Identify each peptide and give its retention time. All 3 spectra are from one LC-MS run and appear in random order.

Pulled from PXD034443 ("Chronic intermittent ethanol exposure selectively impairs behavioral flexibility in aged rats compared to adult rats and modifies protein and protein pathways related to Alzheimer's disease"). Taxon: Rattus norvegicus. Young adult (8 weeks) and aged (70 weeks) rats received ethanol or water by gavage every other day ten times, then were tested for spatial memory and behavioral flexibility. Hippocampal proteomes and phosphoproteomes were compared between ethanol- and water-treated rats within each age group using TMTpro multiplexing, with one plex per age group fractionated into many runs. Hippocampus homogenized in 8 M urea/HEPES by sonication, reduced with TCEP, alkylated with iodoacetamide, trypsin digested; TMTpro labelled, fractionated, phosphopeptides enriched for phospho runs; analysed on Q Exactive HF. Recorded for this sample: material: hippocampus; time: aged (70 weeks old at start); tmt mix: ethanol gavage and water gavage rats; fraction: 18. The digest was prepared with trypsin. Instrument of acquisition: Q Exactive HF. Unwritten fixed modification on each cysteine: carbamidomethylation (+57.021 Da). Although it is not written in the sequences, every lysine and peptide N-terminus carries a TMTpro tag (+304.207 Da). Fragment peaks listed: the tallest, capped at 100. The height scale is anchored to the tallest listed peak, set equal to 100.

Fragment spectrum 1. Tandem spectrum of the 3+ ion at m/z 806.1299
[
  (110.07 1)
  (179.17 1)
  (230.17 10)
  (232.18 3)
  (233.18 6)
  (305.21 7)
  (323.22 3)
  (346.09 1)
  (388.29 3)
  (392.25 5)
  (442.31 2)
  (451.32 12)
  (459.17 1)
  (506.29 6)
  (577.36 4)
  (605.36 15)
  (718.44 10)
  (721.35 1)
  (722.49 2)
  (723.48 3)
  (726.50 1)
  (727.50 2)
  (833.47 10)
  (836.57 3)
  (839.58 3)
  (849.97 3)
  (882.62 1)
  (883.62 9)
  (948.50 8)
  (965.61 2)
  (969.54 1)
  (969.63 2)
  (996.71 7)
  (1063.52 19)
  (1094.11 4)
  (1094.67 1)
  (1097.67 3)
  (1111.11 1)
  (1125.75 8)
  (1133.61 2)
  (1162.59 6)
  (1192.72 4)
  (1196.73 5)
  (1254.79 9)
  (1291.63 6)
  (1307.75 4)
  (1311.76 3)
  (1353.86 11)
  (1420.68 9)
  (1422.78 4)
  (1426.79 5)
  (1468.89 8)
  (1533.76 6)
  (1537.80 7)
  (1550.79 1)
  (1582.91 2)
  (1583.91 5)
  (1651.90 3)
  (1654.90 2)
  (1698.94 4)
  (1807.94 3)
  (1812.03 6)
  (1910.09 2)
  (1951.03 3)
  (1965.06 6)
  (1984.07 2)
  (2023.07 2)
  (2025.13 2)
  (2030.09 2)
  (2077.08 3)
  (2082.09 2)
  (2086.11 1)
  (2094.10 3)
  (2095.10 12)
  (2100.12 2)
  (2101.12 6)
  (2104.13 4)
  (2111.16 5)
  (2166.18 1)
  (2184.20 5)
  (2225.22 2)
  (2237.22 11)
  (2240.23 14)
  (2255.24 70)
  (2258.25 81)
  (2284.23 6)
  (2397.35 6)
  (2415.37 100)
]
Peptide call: SNVIDDDVEEIKK
Probability correct: 0.99
Peak assignments:
ion	m/z
intact tag	305.21
int. DDD	346.09
b1	392.25
y2++	442.31
y1	451.32
int. IDDD	459.17
b2	506.29
a3	577.36
b3	605.36
b4	718.44
b5	833.47
y9++	849.97
y2	883.62
b6	948.50
y3	996.71
b7	1063.52
y4	1125.75
b8	1162.59
y5	1254.79
b9	1291.63
y6	1353.86
b10	1420.68
y7	1468.89
b11	1533.76
y8	1583.91
y9	1698.94
y10	1812.03
y12	2025.13
Retention time: 61.5 min

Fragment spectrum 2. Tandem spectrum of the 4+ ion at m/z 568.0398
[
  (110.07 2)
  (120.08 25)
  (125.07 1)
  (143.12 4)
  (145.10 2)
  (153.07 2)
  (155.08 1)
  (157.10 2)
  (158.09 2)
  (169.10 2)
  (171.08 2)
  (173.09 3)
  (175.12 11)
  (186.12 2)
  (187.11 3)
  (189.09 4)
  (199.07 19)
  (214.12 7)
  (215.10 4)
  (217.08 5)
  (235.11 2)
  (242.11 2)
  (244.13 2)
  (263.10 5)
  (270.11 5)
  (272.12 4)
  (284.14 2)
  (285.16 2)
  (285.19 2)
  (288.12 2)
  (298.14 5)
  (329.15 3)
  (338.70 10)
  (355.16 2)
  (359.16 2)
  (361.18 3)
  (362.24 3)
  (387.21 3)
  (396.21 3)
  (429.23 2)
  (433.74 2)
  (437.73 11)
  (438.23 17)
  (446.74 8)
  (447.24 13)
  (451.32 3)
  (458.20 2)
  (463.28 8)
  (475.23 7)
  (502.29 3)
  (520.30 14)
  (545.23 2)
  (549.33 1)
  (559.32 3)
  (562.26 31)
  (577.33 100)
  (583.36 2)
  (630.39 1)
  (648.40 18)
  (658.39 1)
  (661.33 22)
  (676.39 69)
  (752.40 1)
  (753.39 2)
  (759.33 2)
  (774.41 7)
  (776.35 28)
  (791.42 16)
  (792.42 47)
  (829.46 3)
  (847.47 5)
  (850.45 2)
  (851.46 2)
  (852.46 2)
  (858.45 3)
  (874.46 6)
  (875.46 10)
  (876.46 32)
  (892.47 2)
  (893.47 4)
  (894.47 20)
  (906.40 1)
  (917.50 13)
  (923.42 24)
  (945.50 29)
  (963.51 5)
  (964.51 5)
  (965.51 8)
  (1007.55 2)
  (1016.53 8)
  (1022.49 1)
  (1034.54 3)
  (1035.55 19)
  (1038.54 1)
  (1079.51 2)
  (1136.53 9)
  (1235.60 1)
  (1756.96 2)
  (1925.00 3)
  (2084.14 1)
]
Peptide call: GTGGVDTAAVGGVFDVSNADR
Probability correct: 0.99
Peak assignments:
ion	m/z
imm. F	120.08
int. TA-CO	145.10
int. TA-H2O	155.08
int. GV	157.10
y1-NH3	158.09
int. VS-H2O	169.10
int. TA	173.09
y1	175.12
int. VS	187.11
int. DT-CO	189.09
int. DT-H2O	199.07
int. GGV	214.12
int. VD	215.10
int. DT	217.08
int. FD-CO	235.11
int. TAA	244.13
int. FD	263.10
int. DTA-H2O	270.11
int. AVGG	285.16
int. DTA	288.12
int. GGVD	329.15
int. DTAA	359.16
y3	361.18
b1	362.24
y4-NH3	458.20
b2	463.28
y4	475.23
b3-H2O	502.29
b3	520.30
y5-NH3	545.23
a4	549.33
b4-H2O	559.32
y5	562.26
b4	577.33
a5	648.40
b5-H2O	658.39
y6	661.33
b5	676.39
y7-NH3	759.33
y7	776.35
b6	791.42
b7-H2O	874.46
b7	892.47
y8-NH3	906.40
y8	923.42
b8-H2O	945.50
b8	963.51
b8 iso1	964.51
b9-H2O	1016.53
y9	1022.49
b9	1034.54
y10	1079.51
y11	1136.53
y12	1235.60
Retention time: 71.0 min

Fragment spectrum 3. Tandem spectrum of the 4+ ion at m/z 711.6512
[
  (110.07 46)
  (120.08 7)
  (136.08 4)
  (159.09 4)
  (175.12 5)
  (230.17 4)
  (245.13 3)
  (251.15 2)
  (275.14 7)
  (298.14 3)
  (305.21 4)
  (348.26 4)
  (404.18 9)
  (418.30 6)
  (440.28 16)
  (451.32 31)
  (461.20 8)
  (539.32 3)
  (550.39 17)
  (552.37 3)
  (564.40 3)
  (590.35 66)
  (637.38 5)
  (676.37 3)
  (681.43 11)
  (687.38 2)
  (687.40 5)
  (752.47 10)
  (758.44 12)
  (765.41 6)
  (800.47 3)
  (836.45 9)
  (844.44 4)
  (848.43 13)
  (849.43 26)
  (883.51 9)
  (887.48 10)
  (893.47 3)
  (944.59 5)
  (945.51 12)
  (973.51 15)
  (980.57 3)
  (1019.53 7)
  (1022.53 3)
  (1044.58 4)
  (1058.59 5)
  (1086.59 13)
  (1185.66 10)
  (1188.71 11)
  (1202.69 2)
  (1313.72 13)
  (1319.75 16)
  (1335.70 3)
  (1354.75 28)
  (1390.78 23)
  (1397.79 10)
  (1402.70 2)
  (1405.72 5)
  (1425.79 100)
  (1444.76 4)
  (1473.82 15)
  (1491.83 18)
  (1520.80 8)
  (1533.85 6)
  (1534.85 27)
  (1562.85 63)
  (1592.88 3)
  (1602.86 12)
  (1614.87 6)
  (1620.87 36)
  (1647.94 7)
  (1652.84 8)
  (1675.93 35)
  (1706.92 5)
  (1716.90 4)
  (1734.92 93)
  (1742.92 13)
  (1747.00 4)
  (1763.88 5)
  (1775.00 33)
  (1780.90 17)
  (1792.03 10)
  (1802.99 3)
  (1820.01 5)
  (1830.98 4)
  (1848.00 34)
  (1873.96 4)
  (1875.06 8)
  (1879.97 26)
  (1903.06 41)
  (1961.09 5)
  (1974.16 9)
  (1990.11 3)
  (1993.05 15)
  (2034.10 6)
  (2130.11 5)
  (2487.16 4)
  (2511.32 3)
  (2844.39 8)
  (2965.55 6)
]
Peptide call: IRQELPFMATENIIMAMVK
Probability correct: 0.99
Peak assignments:
ion	m/z
imm. F	120.08
intact tag	305.21
b1	418.30
y1	451.32
y2	550.39
y3	681.43
b9-NH3++	687.38
y4	752.47
y5	883.51
y13-NH3++	893.47
b5	944.59
b7	1188.71
b8	1319.75
b9	1390.78
b10-H2O	1473.82
b10	1491.83
a11	1592.88
b11-H2O	1602.86
b11	1620.87
a12	1706.92
b12-H2O	1716.90
b12	1734.92
a13	1820.01
b13-NH3	1830.98
b13	1848.00
b14	1961.09
Retention time: 100.3 min